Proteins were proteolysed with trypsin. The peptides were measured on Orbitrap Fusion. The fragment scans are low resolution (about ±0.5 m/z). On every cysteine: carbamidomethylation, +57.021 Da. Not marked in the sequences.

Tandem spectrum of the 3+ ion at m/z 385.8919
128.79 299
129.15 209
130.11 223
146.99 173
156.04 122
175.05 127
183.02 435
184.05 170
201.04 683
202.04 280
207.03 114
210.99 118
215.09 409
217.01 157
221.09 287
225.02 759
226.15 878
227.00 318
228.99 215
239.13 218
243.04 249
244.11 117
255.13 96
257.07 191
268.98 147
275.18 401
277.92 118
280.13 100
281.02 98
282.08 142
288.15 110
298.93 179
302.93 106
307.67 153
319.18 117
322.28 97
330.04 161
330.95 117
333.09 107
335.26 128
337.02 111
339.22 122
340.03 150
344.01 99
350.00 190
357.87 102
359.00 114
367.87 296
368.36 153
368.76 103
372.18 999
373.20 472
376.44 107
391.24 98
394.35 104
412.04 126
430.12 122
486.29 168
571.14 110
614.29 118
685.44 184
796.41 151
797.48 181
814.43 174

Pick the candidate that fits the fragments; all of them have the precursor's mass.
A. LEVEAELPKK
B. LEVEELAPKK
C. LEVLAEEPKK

A

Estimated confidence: 0.99
Identified fragments: 372.18 y3, 225.02 b2-H2O, 215.09 a2, 275.18 y2, 243.04 b2, 685.44 y6, 814.43 y7, 146.99 y1, 307.67 y5(2+), 614.29 y5